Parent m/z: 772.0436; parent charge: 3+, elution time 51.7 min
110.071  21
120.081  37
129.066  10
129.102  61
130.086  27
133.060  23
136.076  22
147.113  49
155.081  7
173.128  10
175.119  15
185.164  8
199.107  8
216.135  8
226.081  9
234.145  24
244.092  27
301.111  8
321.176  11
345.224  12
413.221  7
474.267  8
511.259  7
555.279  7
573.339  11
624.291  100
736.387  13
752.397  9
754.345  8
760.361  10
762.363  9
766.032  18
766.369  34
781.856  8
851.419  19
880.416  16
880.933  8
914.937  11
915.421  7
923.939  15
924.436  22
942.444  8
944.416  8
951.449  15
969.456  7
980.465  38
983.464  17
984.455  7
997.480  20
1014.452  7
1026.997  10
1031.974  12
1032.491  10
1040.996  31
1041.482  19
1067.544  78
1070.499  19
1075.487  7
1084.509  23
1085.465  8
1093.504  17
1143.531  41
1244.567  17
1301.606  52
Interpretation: GAAGRPLELSDFRMEESFSSK
Match probability: 99%
Modified residues: none
Calculated mass: 2313.1059 Da
Intensity explained: 57%
Residues the ladder does not order: G1-A2, A3-R5, P6-E8, L9-D11, F12-R13, M14-E16
Interpreted peaks:
m/z 120.081: immonium F
m/z 129.066: b2
m/z 129.102: y1-H2O
m/z 130.086: y1-NH3
m/z 147.113: y1
m/z 216.135: y2-H2O
m/z 234.145: y2
m/z 321.176: y3
m/z 413.221: b5
m/z 555.279: y5
m/z 624.291: y10(2+)
m/z 752.397: b8
m/z 766.032: p-H2O(3+)
m/z 766.369: p-NH3(3+)
m/z 781.856: y13(2+)
m/z 880.416: b16(2+)
m/z 914.937: b17-H2O(2+)
m/z 915.421: b17-NH3(2+)
m/z 923.939: b17(2+)
m/z 924.436: b17(2+) iso1
m/z 942.444: y16-H2O(2+)
m/z 944.416: y8
m/z 951.449: y16(2+)
m/z 997.480: b18(2+)
m/z 1031.974: b19-H2O(2+)
m/z 1032.491: b19-NH3(2+)
m/z 1040.996: b19(2+)
m/z 1067.544: b11
m/z 1075.487: b20-H2O(2+)
m/z 1084.509: b20(2+)

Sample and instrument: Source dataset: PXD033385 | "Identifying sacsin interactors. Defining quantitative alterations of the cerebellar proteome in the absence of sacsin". Species listed for the study: Homo sapiens and Mus musculus. Sample details: strain: C57BL/6; material: cerebellum; genotype: wild type; extract: whole tissue lysate (8 M urea); method: Orbitrap Exploris 480. The proteins had been digested by trypsin. Note that fragmentation was by HCD.